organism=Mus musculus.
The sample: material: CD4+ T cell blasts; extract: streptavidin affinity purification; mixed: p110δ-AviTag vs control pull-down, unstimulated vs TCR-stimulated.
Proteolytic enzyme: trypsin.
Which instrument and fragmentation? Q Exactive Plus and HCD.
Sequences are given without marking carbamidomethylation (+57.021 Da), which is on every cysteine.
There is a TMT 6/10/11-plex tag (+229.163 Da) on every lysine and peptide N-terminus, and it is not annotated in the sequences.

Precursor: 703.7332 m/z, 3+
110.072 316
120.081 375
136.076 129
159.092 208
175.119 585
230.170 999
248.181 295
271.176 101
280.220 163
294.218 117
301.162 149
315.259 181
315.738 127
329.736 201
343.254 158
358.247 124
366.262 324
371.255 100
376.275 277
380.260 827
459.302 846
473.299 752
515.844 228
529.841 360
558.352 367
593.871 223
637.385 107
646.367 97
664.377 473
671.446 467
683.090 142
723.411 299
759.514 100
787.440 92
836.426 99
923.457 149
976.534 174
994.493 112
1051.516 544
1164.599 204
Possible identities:
  KATWIGASGDQTFLR: 99%
Chemical formula: C90[13C]8H155N23[15N]2O26 | Explained intensity: 65% | Bonds covered: 11 of 14 | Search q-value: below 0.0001 | Species: Mus musculus | Precursor neutral mass: 2108.178 Da | Stretches of unproven order: G9-D10, T12-L14
Ions assigned:
230.17 → tag ion
380.26 → b3++
473.30 → b4++
175.12 → y1
1051.52 → y10
664.38 → y5
120.08 → imm. F
558.35 → b6++
529.84 → b5++
723.41 → b10++
593.87 → b7++
159.09 → imm. W
1164.60 → y11
329.74 → b2++
923.46 → y8
294.22 → b1++
994.49 → y9
637.39 → b8++
271.18 → y2-NH3
371.26 → b3-H2O++
759.51 → b3
836.43 → y7
646.37 → y5-H2O
787.44 → b11++